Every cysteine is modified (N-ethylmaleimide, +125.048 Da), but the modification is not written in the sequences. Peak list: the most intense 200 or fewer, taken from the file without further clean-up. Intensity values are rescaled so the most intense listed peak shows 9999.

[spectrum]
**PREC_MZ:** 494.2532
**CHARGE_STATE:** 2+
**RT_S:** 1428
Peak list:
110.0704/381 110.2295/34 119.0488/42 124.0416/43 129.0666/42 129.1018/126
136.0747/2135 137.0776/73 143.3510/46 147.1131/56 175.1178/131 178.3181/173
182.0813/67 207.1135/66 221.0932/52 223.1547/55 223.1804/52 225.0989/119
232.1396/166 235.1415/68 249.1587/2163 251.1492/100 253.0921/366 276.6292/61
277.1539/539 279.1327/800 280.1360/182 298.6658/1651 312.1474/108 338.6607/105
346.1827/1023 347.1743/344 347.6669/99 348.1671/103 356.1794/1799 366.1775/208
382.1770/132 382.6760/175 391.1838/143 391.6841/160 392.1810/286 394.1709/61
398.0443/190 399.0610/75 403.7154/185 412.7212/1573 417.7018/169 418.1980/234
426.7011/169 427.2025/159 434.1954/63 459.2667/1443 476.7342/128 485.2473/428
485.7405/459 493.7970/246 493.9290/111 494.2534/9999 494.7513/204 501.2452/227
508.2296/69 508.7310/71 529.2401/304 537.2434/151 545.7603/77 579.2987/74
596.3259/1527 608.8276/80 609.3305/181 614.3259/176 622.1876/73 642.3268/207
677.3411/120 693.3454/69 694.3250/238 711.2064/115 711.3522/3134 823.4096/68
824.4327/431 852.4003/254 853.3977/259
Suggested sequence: YLDHINGR
Conf.: 99%
Not ruled out: nothing close
Mods: none
Theoretical neutral mass: 986.4934 Da
Precursor mass error: -1.5 ppm
Bonds covered: 7 of 7
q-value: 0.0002
Residues whose order the peaks leave open: none
What each peak is:
y1+	175.1178
y2+	232.1396
y3+	346.1827
y4+	459.2667
y5+	596.3259
y5++	298.6658
y6+	711.3522
y6++	356.1794
y7+	824.4327
y7++	412.7212
b2+	277.1539
b3+	392.1810
b4+	529.2401
b5+	642.3268
y5-NH3+	579.2987
y6-H2O+	693.3454
y6-NH3+	694.3250
y6-H2O++	347.1743
y6-NH3++	347.6669
y7-H2O++	403.7154
a2+	249.1587
a4+	501.2452
a5+	614.3259
precursor-H2O++	485.2473
precursor-NH3++	485.7405
precursor++	494.2534
internal-HI-CO	223.1547
internal-DH-CO	225.0989
internal-HI	251.1492
internal-DH	253.0921
internal-LDH	366.1775
H immonium	110.0704
Y immonium	136.0747
Y immonium isotope	137.0776
precursor++ isotope	494.7513

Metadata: The study covers Yarrowia lipolytica and Rhodotorula toruloides. The sample: strain: IFO0880; material: cells; method: label-free data-dependent acquisition, Orbitrap Fusion Lumos. Protein digestion was performed with trypsin. Fragmentation type: HCD.